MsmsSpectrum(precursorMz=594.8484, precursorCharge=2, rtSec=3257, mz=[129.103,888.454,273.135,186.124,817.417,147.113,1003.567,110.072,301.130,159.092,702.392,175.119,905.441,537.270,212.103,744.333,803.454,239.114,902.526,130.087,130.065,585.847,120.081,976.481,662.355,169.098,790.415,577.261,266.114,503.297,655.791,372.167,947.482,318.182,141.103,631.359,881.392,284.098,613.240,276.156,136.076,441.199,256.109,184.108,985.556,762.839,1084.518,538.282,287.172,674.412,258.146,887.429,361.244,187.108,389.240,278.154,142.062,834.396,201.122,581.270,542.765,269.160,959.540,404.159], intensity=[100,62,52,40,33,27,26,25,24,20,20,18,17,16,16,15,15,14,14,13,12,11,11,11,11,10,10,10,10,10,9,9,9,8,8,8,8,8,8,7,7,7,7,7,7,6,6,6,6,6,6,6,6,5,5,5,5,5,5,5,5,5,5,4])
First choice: GKTVEEALTIK
Posterior probability: 99%
Mods: none
Formula: C52H93N13O18
Mass error: +5.1 ppm
Share of listed intensity explained: 33%
Backbone bonds with an ion: 6 of 10
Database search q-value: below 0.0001
Source protein: Iron-sulfur cluster assembly enzyme ISCU (Iscu, Q9D7P6)
Protein's organism: Mus musculus
Stretches of unproven order: G1-K2, E6-L8, T9-I10
Ion assignments: 129.103 (y1-H2O); 186.124 (b2); 147.113 (y1); 1003.567 (y9); 803.454 (y7); 902.526 (y8); 130.087 (y1-NH3); 585.847 (p-H2O++); 169.098 (b2-NH3); 985.556 (y9-H2O); 287.172 (b3); 674.412 (y6); 258.146 (b5++); 361.244 (y3); 269.160 (b3-H2O)
Likely co-fragmented peptide: NPADGAC[+57.0215]LLEK/2 at m/z 594.29, with 212.103 (b2); 276.156 (y2); 389.240 (y3); 662.355 (y5); 790.415 (y7); 905.441 (y8); 976.481 (y9)

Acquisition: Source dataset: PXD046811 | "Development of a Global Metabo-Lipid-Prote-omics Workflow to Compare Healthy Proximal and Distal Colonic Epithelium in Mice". Source organism: Mus musculus. Sample details: genotype: wild type; health: healthy. Peptides were generated by digestion with trypsin. Spectra were recorded on Q Exactive HF-X using HCD fragmentation.